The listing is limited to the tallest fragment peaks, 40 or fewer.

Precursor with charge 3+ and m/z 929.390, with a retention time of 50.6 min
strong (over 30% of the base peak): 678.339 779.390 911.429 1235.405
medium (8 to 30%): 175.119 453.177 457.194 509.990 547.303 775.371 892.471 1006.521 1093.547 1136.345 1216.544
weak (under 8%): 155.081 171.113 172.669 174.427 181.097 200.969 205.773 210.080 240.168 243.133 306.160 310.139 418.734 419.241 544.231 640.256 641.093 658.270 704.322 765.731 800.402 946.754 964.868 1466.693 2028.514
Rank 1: C[Carbamidomethyl]C[Carbamidomethyl]NDEGLEC[Carbamidomethyl]VPTEESNITMQIMR (90%)
Theoretical neutral mass: 2785.1486 Da | Explained intensity: 55% | Protein match: Vascular endothelial growth factor A, long form (VEGFA, P15692) | Protein's organism: Homo sapiens | Measured neutral mass: 2785.148 Da | Residues whose order the peaks leave open: C1-V10, P11-E14
Assigned peaks:
ion	m/z
internal GL	171.113
y1	175.119
internal LE	243.133
y2	306.160
y3	419.241
internal PTEE	457.194
y4	547.303
internal PTEESN	658.270
y5	678.339
y13++	775.371
y6	779.390
y7	892.471
y8	1006.521
y9	1093.547

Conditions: Organism of origin: Homo sapiens. The spectra were recorded with HCD fragmentation.